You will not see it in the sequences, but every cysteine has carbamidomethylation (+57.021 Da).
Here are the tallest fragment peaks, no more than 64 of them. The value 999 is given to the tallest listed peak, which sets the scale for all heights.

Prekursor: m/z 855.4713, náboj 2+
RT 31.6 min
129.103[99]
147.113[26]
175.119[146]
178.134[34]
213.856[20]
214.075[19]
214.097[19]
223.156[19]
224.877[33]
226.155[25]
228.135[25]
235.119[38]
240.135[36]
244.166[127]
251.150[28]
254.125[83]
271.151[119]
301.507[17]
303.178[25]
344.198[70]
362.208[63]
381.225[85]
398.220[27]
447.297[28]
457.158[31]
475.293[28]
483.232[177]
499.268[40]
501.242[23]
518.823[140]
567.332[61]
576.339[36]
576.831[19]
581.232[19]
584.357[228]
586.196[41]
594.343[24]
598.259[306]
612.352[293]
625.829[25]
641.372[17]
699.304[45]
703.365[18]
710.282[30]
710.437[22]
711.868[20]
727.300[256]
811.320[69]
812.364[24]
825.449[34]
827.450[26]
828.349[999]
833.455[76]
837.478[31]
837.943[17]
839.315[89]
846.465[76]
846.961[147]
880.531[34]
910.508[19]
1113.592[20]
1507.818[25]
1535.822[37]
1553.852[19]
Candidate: INTTEDRAVLHTALR (very high)
PTMs: none
Theoretical neutral mass: 1708.9220 Da
Precursor error: +3.5 ppm
Explained intensity: 17%
From protein: Glucose-6-phosphate isomerase (pgi, A0ABY6IHD2)
Protein positions: 89-103
Measured neutral mass: 1708.928 Da
Explained peaks:
175.119  y1+
228.135  b2+
518.823  y9++
567.332  y10-H2O++
576.339  y10++
625.829  b11++
703.365  b13-NH3++
710.437  y6+
711.868  b13++
846.465  parent-H2O++
846.961  parent-NH3++
880.531  y8+
1113.592  b10+
1507.818  a14+
1535.822  b14+

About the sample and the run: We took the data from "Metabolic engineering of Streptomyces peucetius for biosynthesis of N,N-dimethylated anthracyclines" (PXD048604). The sample under study is from Streptomyces peucetius subsp. caesius. Proteins were digested with trypsin. Acquisition details: instrument Q Exactive HF, fragmentation HCD.